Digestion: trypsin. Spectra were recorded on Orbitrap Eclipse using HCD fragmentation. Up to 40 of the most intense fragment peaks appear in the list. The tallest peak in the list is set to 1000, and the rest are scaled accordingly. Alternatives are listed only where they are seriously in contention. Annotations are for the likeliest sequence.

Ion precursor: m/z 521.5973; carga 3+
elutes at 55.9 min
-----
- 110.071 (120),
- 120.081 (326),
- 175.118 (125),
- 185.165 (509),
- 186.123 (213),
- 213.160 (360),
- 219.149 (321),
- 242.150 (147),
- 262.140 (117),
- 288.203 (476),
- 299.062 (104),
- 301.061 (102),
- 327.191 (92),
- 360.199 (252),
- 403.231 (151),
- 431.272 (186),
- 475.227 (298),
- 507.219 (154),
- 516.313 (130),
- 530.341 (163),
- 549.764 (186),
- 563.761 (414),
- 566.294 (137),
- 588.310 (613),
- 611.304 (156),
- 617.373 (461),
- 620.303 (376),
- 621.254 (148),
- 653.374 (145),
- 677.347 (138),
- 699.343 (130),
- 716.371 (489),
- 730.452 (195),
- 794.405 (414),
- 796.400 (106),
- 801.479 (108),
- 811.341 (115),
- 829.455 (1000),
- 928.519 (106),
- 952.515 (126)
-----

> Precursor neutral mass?
1561.770 Da, found by subtracting 1.00728 from the m/z and multiplying the difference by 3.

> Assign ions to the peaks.
y2+ (288.203), a2+ (186.123), y3+ (403.231), y5+ (653.374), y4+ (516.313), y8+ (952.515), y1+ (175.118), imm. H (110.071), b7+ (811.341), y5++ (327.191)

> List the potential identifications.
NVEHMAEVHIDIR - 99%
Likely interfering peptide: IVLQIDNAR (2+), giving b2+ (213.160), y3+ (360.199), y4+ (475.227), y5+ (588.310), y6+ (716.371), y7+ (829.455), y8+ (928.519)